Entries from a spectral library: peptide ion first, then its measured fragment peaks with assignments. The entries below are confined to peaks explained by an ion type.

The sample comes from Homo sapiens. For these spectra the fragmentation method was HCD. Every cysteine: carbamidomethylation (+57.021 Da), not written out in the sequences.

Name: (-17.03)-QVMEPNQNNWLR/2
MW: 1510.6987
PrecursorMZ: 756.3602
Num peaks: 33
175.12 18 y1
183.11 2 a2
184.11 2 internal PN-28
212.10 11 internal PN
233.10 3 internal ME-28
243.08 3 internal ME-18
243.11 2 internal NQ
261.09 36 internal ME
288.20 14 y2
314.16 2 a3
340.16 8 internal PNQ
342.15 28 b3
457.26 1 y3-17
464.23 2 y7-17^2
471.19 3 b4
472.74 2 y7^2
474.28 9 y3
512.76 14 y8-17^2
521.27 69 y8^2
571.30 1 y4-17
588.33 10 y4
685.35 2 y5-17
702.37 18 y5
754.33 2 internal PNQNNW
813.40 4 y6-17
830.43 15 y6
927.45 4 y7-17
944.48 13 y7
1024.50 11 y8-17
1041.53 100 y8
1152.56 3 y9-18
1153.55 3 y9-17
1170.57 4 y9
How sure: 0.99